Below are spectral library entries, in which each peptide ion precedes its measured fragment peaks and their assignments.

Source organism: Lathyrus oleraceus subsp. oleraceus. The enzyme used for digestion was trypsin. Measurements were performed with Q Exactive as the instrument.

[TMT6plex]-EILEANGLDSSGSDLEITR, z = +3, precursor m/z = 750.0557
143.118	8	int GL-CO
144.076	5	int NG-CO
157.061	4	int SS-H2O
158.092	5	y1-NH3+
171.113	5	int GL
172.071	7	int NG
175.071	3	int SS
175.119	21	y1+
183.076	3	?
186.087	7	int AN
201.123	4	int LD-CO
203.066	5	int DS
215.139	6	int IT
229.118	5	int LD
230.170	10	whole tag
240.134	9	?
242.077	3	int GSD-H2O
243.109	5	int ANG
243.134	9	int LE
253.248	11	?
255.253	9	?
257.260	5	?
259.140	10	y2-NH3+
259.268	4	?
260.088	3	int GSD
276.167	12	y2+
293.194	3	?
311.171	9	?
329.109	4	?
331.218	10	a1+
347.119	4	int DSSG
358.160	3	int DLE
359.213	40	b1+
372.224	4	y3-NH3+
389.250	18	y3+
422.204	3	?
444.302	14	a2+
472.297	65	b2+
502.214	4	?
518.293	12	y4+
557.385	7	a3+
585.381	62	b3+
631.377	45	y5+
686.428	14	a4+
714.423	100	b4+
739.456	3	?
746.405	10	y6+
757.465	4	a5+
767.451	5	b5-H2O+
785.461	45	b5+
802.487	4	?
833.436	10	y7+
871.507	4	a6+
890.458	33	y8+
899.504	20	b6+
912.538	3	?
938.512	9	b7-H2O+
956.525	58	b7+
977.490	20	y9+
1024.589	4	?
1046.510	4	y10-H2O+
1064.523	27	y10+
1161.540	7	y11-H2O+
1179.548	27	y11+
Match confidence: very high